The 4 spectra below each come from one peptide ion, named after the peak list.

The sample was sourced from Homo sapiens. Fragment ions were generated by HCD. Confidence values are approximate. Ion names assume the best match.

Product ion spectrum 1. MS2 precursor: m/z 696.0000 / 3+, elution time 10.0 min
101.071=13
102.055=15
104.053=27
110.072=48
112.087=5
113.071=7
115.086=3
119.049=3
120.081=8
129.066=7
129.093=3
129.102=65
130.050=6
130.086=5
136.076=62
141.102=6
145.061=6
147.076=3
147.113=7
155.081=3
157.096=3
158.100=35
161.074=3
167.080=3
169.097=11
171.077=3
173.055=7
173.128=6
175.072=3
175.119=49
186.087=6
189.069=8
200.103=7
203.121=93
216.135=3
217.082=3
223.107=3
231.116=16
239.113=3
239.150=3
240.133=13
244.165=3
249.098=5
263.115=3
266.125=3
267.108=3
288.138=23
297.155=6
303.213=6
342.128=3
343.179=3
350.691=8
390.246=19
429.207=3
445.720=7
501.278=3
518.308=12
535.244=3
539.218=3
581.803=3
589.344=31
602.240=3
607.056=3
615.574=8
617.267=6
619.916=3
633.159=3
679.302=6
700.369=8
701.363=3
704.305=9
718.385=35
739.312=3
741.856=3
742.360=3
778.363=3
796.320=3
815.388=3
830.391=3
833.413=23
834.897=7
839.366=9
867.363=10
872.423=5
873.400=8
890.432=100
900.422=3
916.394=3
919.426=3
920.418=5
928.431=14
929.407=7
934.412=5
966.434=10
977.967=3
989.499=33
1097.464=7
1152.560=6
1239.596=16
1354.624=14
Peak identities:
Imm-Q 101.071
Imm-E 102.055
Imm-M 104.053
Imm-R-NH3 112.087
int. VG-CO 129.102
Imm-Y 136.076
int. GD-CO 145.061
int. VG 157.096
int. GM-CO 161.074
int. GD 173.055
y1 175.119
int. GQ 186.087
int. GM 189.069
int. AQ 200.103
a2 203.121
int. SK 216.135
b2 231.116
b3 288.138
y2 303.213
y6-H2O²⁺ 350.691
y3 390.246
int. GQKD 429.207
y8²⁺ 445.720
y4-NH3 501.278
y4 518.308
y5 589.344
y6-H2O 700.369
y6-NH3 701.363
y6 718.385
y13²⁺ 741.856
y13²⁺ iso1 742.360
y7 833.413
y8-H2O 872.423
y8-NH3 873.400
y8 890.432
b9-H2O 916.394
y17-H2O²⁺ 919.426
y17²⁺ 928.431
b9 934.412
y18²⁺ 977.967
y9 989.499
y10 1152.560
y11 1239.596
y12 1354.624
Matches: {"MVGMGQKDSYVGDEAQSKR": "high, 90%"}
Modified residues: none; Intensity explained: 69%; Observed mass: 2084.978 Da; Order not shown by the fragments: M4-Q6

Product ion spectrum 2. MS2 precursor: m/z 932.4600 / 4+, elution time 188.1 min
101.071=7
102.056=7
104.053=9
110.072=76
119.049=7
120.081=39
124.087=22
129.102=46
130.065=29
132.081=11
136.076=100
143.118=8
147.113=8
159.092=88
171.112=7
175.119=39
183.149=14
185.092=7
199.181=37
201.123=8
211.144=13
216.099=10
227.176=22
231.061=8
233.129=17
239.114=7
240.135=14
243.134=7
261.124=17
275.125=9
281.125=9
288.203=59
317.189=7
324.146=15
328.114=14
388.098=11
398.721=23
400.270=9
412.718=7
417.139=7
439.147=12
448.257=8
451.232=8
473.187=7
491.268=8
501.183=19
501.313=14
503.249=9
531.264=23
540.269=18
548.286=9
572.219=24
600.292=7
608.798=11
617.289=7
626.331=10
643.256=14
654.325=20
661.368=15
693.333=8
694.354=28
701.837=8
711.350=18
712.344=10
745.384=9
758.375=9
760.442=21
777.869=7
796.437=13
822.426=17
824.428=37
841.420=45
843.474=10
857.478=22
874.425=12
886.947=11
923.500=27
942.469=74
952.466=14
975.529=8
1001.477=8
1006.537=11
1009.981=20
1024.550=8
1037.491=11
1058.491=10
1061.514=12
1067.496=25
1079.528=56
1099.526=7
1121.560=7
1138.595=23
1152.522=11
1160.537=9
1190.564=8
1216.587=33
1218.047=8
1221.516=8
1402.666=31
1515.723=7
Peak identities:
Imm-E 102.056
Imm-M 104.053
Imm-H 110.072
Imm-F 120.081
Imm-Y 136.076
int. GI-CO 143.118
Imm-W 159.092
int. GI 171.112
y1 175.119
int. PI-CO 183.149
int. VT 201.123
int. PI 211.144
int. TN 216.099
int. DD 231.061
int. YP-CO 233.129
int. HT 239.114
int. IE 243.134
int. YP 261.124
int. HH 275.125
y2 288.203
int. WH 324.146
int. WDD 417.139
int. YPIE 503.249
y8-H2O²⁺ 531.264
y8²⁺ 540.269
y9²⁺ 608.798
y5 694.354
y10²⁺ 701.837
y11²⁺ 758.375
y12²⁺ 822.426
y6 841.420
y13²⁺ 886.947
b7 923.500
y7 942.469
y14²⁺ 952.466
y15-NH3²⁺ 1001.477
y15²⁺ 1009.981
y16-H2O²⁺ 1058.491
y8-H2O 1061.514
y16²⁺ 1067.496
y8 1079.528
y17²⁺ 1160.537
y9 1216.587
y10 1402.666
Matches: {"(+42.01)-LKYPIEHGIVTNWDDMEKIWHHTFYNELR": "very high, 99%"}
Modified residues: acetylation on the N-terminus; Intensity explained: 59%; Observed mass: 3725.811 Da; Order not shown by the fragments: L1-H7, G8-N12, Y25-E27

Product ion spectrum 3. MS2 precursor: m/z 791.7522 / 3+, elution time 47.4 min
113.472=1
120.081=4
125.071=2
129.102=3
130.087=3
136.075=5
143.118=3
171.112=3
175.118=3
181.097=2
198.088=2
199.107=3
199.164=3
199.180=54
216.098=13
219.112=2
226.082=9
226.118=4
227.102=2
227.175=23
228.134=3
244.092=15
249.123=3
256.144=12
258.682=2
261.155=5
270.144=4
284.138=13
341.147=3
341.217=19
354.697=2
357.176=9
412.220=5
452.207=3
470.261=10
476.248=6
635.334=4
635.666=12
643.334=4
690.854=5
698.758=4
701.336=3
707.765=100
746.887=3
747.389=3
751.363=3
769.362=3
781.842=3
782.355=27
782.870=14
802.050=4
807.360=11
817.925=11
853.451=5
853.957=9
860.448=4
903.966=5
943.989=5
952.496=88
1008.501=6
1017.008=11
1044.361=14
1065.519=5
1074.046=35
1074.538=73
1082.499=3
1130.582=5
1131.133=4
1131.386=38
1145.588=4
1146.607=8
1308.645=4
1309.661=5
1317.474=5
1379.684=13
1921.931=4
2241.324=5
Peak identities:
Imm-Y 136.075
a2 199.180
b2 227.175
y2 261.155
int. PTA 270.144
int. NEP 341.147
b3 341.217
int. INE 357.176
int. PTAAA 412.220
b4 470.261
y13²⁺ 746.887
y13²⁺ iso1 747.389
y15²⁺ 817.925
y16²⁺ 853.451
y16²⁺ iso1 853.957
y7 860.448
y17²⁺ 903.966
y18-NH3²⁺ 943.989
y18²⁺ 952.496
y19-NH3²⁺ 1008.501
y19²⁺ 1017.008
y20-NH3²⁺ 1065.519
y20²⁺ 1074.046
y20²⁺ iso1 1074.538
y21²⁺ 1130.582
y10 1145.588
y11 1308.645
y12 1379.684
Matches: {"IINEPTAAAIAYGLDKREGEKN": "very high, 99%"}
Modified residues: none; Intensity explained: 51%; Observed mass: 2372.235 Da; Order not shown by the fragments: G13-D15, K16-E20, K21-N22

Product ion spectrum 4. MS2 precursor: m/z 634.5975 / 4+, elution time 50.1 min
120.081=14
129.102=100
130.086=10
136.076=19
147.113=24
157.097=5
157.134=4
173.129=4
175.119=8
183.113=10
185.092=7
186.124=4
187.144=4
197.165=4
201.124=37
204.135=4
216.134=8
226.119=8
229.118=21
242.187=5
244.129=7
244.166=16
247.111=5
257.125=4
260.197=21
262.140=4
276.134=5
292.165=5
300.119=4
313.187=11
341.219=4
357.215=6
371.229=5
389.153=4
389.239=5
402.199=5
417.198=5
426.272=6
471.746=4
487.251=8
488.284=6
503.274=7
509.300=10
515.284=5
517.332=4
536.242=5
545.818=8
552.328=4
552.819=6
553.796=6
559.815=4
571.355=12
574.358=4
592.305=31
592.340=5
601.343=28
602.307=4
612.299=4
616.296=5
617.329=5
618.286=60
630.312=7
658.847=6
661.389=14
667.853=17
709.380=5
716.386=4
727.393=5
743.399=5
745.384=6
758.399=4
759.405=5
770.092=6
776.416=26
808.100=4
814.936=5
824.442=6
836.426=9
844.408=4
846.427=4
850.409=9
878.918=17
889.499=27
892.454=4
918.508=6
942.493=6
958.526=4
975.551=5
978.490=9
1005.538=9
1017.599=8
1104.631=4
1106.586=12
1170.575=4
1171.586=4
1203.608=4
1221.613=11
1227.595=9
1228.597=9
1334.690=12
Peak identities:
y1-H2O 129.102
y1-NH3 130.086
Imm-Y 136.076
y1 147.113
a2 201.124
b2 229.118
y2-H2O 242.187
y2 260.197
int. DPS 300.119
int. PSK 313.187
b3 357.215
y3-H2O 371.229
y3 389.239
int. SGKE 402.199
int. SLTD 417.198
int. PSKL 426.272
b8²⁺ 503.274
y9²⁺ 509.300
y4 517.332
y10²⁺ 552.819
b9²⁺ 559.815
y5 574.358
y11-H2O²⁺ 592.340
y11²⁺ 601.343
y6 661.389
b11²⁺ 667.853
y13²⁺ 709.380
b12²⁺ 716.386
y7-H2O 758.399
b20³⁺ 759.405
y7 776.416
y21³⁺ 808.100
b14-H2O²⁺ 814.936
y8 889.499
b7 918.508
b8 1005.538
y9 1017.599
y10 1104.631
b11 1334.690
Matches: {"LDKIRYESLTDPSKLDSGKELK": "very high, 99%"}
Modified residues: none; Intensity explained: 52%; Observed mass: 2534.361 Da; Order not shown by the fragments: I4-E7, T10-D11